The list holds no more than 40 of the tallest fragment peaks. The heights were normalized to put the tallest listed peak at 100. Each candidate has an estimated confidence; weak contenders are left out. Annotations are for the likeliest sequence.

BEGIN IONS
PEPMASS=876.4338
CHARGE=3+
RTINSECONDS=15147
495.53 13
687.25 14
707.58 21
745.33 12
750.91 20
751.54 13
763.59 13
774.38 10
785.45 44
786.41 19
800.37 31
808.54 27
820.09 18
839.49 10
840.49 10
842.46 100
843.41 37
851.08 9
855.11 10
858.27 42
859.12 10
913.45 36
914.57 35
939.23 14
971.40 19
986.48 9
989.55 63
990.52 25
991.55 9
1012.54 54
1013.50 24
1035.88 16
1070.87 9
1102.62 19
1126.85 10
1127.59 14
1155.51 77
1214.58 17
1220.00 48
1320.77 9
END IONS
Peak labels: y8 (842.46); y22 2+ (1155.51); y9 (989.55); b9 (1012.54); y23 2+ (1220.00); y7 (785.45); y16 2+ (858.27); y8 iso1 (843.41); b8 (913.45); b7 (800.37); y15 2+ (808.54); y9 iso1 (990.52); b9 iso1 (1013.50); y13 2+ (707.58); y14 2+ (750.91); y18 2+ or y9-H2O (971.40); y10 (1102.62); y7 iso1 (786.41); b15 2+ (820.09); b11 (1214.58); y19 2+ (1035.88); b6 (687.25); b10 (1127.59); b14 2+ (763.59); y9 2+ (495.53); b20 2+ or y20 2+ (1070.87)
Peptide candidates: {"(ac)-M(ox)EPAAEILVDSPDVIFGPEAIEAR": "confident"}
Molecular formula: C116H183N27O40S
Calculated monoisotopic mass: 2626.2836 Da
Mass error: -1.5 ppm
Bonds covered: 13 of 23
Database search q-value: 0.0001
From protein: Inositol-3-phosphate synthase 1 (Isyna1, Q6AYK3)
Protein positions: 1-24
Measured neutral mass: 2626.280 Da

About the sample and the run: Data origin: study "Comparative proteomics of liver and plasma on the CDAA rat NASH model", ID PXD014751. Material from Rattus norvegicus was analysed. Experimental condition: strain: Han Wistar (RjHan:WI); time: 12 weeks on diet; diet: CDAA and CSAA animals mixed in one TMT plex. The protein sample was treated with trypsin for digestion. Tandem mass spectra were obtained on Orbitrap Fusion Lumos by means of CID fragmentation. Fragment m/z values are accurate only to about 0.5.